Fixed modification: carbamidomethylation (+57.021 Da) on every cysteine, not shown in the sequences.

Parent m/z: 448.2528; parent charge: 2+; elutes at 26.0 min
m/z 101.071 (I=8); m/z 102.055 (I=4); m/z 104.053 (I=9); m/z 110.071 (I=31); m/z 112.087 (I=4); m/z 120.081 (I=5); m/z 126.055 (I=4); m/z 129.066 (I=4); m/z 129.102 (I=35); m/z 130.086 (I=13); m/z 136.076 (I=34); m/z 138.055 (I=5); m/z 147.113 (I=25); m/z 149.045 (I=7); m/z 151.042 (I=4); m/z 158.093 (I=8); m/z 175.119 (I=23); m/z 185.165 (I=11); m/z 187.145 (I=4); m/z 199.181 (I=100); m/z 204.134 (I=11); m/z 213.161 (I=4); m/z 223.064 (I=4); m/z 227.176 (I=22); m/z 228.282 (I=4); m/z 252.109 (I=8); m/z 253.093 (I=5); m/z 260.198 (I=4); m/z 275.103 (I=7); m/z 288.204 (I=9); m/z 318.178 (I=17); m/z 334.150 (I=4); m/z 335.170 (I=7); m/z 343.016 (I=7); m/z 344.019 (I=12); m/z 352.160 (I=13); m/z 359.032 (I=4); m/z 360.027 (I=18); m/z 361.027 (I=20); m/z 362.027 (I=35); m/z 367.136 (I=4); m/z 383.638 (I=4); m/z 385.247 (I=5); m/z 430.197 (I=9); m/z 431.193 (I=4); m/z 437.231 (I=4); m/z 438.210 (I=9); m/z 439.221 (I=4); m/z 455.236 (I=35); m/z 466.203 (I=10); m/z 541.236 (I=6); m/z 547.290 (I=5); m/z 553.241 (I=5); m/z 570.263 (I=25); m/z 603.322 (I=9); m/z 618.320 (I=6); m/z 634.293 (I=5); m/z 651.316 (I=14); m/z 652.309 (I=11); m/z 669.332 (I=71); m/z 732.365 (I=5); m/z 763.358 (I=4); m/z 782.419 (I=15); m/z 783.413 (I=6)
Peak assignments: y1 147.113, y2 204.134, y3 318.178, y4 455.236, y5 570.263, y6 669.332, y6++ 335.170, y7 782.419, b2 227.176, y1-H2O 129.102, y1-NH3 130.086, y4-NH3 438.210, y5-NH3 553.241, y6-H2O 651.316, y6-NH3 652.309, b7-NH3 732.365, a2 199.181, IV-CO internal 185.165, IV internal 213.161, HN internal 252.109, DH internal 253.093, VDH internal 352.160, DHN internal 367.136, VDHN internal 466.203, immonium H 110.071
Top hit: LIVDHNGK
Match confidence: 99%
Formula: C39H66N12O12; Theoretical neutral mass: 894.4923 Da; Error: -1.4 ppm; Explained intensity: 61%; Bonds covered: 7 of 7; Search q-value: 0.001; Source protein: T-complex protein 1 subunit eta (A0A8R2APR7); Precursor neutral mass: 894.491 Da

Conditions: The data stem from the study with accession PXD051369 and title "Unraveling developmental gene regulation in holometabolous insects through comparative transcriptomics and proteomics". The sample is from Bombyx mori. Recorded for this sample: material: whole animal; time: egg, freshly laid (white); stage: egg. The digesting enzyme was trypsin. The peptide ions were fragmented by HCD; the mass spectrometer was Orbitrap Exploris 480.